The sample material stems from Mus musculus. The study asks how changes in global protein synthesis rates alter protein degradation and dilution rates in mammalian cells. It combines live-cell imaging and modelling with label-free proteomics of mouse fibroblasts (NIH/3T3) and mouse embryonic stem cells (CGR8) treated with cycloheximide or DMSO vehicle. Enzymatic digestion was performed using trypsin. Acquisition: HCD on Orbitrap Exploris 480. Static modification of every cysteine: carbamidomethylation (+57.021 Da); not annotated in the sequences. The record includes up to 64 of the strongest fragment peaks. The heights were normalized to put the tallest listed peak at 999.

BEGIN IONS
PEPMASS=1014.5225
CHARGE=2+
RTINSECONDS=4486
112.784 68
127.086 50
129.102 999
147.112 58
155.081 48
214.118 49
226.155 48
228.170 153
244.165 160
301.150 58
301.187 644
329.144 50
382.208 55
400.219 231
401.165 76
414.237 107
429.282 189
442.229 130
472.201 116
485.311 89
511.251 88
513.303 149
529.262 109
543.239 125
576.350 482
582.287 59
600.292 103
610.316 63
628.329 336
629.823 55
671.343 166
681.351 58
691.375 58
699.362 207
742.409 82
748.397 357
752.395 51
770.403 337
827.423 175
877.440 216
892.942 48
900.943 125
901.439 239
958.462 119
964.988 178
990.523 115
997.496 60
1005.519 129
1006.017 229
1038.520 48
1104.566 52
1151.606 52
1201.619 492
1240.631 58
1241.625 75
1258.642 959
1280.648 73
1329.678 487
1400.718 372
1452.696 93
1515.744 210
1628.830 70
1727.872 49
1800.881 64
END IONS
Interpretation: VKGDLDAAGPNLEGDFKGPK
Assignment confidence: 99%
Other contenders: none found
Mods: none | Chemical formula: C89H142N24O30 | Monoisotopic mass: 2027.0324 Da | Mass error: -0.9 ppm | Intensity explained: 90% | Cleavages seen: 18 of 19 | Source protein: AHNAK nucleoprotein (Ahnak, E9Q616) | Position in protein: 3157-3176 | Protein's organism: Mus musculus | Precursor neutral mass: 2027.030 Da | Order not shown by the fragments: G3-D4
Peak annotations:
  147.112 y1
  244.165 y2
  301.187 y3
  429.282 y4
  576.350 y5
  691.375 y6
  748.397 y7
  877.440 y8
  990.523 y9
  1104.566 y10
  1201.619 y11
  1258.642 y12
  629.823 y12 2+
  1329.678 y13
  1400.718 y14
  1515.744 y15
  1628.830 y16
  1800.881 y18
  900.943 y18 2+
  964.988 y19 2+
  228.170 b2
  400.219 b4
  513.303 b5
  628.329 b6
  699.362 b7
  770.403 b8
  827.423 b9
  1038.520 b11
  1151.606 b12
  1280.648 b13
  1452.696 b15
  1727.872 b17
  892.942 b18 2+
  129.102 y1-H2O
  226.155 y2-H2O
  1240.631 y12-H2O
  1241.625 y12-NH3
  382.208 b4-H2O
  610.316 b6-H2O
  681.351 b7-H2O
  752.395 b8-H2O
  511.251 b11-NH3 2+
  485.311 a5
  742.409 a8
  1005.519 precursor-H2O 2+
  1006.017 precursor-NH3 2+
  127.086 int. GP-CO
  155.081 int. GP
  301.150 int. KGD
  401.165 int. GDLD
  414.237 int. KGDL
  901.439 y18 2+ iso1